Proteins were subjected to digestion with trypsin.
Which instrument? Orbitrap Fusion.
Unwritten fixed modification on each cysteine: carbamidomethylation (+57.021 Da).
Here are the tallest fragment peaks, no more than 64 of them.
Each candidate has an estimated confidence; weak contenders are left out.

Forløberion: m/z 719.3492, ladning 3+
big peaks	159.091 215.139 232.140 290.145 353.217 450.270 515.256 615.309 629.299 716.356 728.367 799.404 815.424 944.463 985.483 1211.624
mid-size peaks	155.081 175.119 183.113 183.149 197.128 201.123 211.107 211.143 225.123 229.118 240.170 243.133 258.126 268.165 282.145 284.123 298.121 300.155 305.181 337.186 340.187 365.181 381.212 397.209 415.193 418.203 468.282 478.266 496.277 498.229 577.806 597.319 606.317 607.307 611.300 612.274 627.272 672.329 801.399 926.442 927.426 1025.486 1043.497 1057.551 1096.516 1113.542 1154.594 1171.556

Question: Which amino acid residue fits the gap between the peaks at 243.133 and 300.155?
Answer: Peak-to-peak difference 57.022; matches glycine (G), residue mass 57.021.

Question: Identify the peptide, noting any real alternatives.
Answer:
1. EIGVETGGSNVQWAVNPADGR | 0.99

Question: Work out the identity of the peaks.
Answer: imm W = 159.091 | y2 = 232.140 | y5 = 515.256 | y6 = 629.299 | y7 = 728.367 | y9 = 985.483 | y8 = 799.404 | a2 = 215.139 | internal VE-CO = 201.123 | y1 = 175.119 | y10 = 1113.542 | b4-H2O = 381.212 | b12 = 1171.556 | y5-NH3 = 498.229 | b2 = 243.133 | b3 = 300.155 | b2-H2O = 225.123 | y6-NH3 = 612.274 | internal VE-H2O = 211.107 | y10-NH3 = 1096.516 | b11 = 1043.497 | b6-H2O = 611.300 | b11-H2O = 1025.486 | internal VE = 229.118 | y4 = 418.203 | b3-H2O = 282.145 | internal PAD = 284.123